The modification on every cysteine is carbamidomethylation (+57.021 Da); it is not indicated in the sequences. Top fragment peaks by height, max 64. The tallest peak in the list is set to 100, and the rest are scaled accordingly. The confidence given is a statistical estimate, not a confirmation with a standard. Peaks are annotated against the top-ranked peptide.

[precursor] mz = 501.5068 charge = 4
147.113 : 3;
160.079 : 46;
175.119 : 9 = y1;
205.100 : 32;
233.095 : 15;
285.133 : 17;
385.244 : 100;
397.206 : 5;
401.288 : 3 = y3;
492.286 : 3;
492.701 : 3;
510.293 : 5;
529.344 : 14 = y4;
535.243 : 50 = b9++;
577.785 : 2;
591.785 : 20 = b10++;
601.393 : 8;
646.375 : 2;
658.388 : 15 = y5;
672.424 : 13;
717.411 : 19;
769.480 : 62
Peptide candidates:
1) AQERHEFGNLYEQLLR (0.90)
Theoretical neutral mass: 2002.0021 Da; Bond coverage: 6 of 15; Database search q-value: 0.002; Source protein: site-specific DNA-methyltransferase (adenine-specific) (hsdM, Q88DS8); Observed mass: 2001.998 Da

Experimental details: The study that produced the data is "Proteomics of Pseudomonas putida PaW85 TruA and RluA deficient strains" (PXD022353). The sample is from Pseudomonas putida KT2440. Experimental condition: strain: PaW85 (KT2440 isogenic); material: whole cells; genotype: rluA deletion; medium: M9 glucose + casamino acids; time: mid-log phase. Proteins were cut into peptides with trypsin. Acquired on LTQ Orbitrap XL.